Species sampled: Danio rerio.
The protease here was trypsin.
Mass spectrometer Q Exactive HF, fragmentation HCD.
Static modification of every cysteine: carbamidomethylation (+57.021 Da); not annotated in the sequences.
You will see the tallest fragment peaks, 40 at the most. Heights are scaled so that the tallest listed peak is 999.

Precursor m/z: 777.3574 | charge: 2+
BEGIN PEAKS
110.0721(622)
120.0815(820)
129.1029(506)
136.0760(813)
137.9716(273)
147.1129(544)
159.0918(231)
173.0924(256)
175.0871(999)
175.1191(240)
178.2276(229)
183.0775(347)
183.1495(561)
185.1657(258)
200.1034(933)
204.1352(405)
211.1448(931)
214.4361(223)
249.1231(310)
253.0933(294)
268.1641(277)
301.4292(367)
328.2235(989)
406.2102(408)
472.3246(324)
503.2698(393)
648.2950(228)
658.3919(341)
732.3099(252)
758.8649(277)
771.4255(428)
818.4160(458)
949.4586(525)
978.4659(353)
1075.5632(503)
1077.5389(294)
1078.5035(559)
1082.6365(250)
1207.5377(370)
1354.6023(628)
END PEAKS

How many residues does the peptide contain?
It has 13 residues.

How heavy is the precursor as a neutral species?
First m/z − 1.00728, then × 2: 1552.700 Da.

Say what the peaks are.
120.08 = imm. F | 175.12 = y1 | 183.08 = b2-NH3 | 200.10 = b2 | 472.32 = y4 | 658.39 = y6 | 818.42 = y7 | 949.46 = y8 | 1078.50 = y9 | 1207.54 = y10 | 1354.60 = y11

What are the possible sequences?
AQFEEMCADILAR
Posterior probability: 0.99

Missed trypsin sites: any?
Zero.